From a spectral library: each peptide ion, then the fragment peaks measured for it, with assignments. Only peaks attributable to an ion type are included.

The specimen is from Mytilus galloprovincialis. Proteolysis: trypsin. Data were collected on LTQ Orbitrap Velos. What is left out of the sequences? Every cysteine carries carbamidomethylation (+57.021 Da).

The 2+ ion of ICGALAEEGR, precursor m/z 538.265
133.04 11 imm C(cam)
158.09 26 y(1)-NH3
175.12 26 y(1)
215.11 10 y(2)-NH3
232.14 24 y(2)
242.15 12 GAL internal
246.13 13 a(2)
274.12 16 b(2)
289.10 53 CGA internal
331.14 12 b(3)
361.18 15 y(3)
402.18 6 b(4)
490.23 12 y(4)
561.26 38 y(5)
674.35 31 y(6)
745.38 14 y(7)
802.41 100 y(8)
962.43 31 y(9)
Match probability: 99%